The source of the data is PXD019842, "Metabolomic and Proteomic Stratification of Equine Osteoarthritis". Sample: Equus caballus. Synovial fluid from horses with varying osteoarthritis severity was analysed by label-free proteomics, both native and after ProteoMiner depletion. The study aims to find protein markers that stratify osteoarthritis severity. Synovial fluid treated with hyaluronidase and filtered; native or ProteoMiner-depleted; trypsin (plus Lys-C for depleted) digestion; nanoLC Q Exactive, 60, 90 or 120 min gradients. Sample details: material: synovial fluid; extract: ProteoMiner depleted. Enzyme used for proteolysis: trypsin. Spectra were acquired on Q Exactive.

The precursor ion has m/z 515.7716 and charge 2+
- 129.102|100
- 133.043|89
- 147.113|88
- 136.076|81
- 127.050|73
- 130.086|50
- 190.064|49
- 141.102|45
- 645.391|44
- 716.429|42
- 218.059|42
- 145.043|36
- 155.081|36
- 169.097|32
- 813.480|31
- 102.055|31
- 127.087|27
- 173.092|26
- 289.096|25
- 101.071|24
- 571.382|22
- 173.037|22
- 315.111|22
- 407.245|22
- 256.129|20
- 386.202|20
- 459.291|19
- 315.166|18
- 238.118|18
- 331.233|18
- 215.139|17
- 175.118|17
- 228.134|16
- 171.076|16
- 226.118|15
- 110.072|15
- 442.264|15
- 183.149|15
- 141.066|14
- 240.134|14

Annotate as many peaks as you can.
| m/z | ion |
|---|---|
| 129.10 | y1-H2O |
| 133.04 | a1 |
| 147.11 | y1 |
| 130.09 | y1-NH3 |
| 190.06 | a2 |
| 645.39 | y6 |
| 716.43 | y7 |
| 218.06 | b2 |
| 813.48 | y8 |
| 101.07 | immonium Q |
| 315.11 | b3 |
| 407.25 | y8++ |
| 256.13 | int(PAS) |
| 386.20 | int(ASVQ) |
| 459.29 | y4 |
| 315.17 | int(SVQ) |
| 238.12 | int(PAS-H2O) |
| 331.23 | y3 |
| 226.12 | int(GPA) |
| 442.26 | y4-NH3 |

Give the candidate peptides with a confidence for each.
- C[Carbamidomethyl]GPASVQALK	0.99

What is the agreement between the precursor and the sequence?
The theoretical m/z is 515.7711, which gives an error of +0.9 ppm.

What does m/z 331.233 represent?
Ion: y3. m/z: 331.233. Corresponds to the last 3 residues (ALK), charge 1+.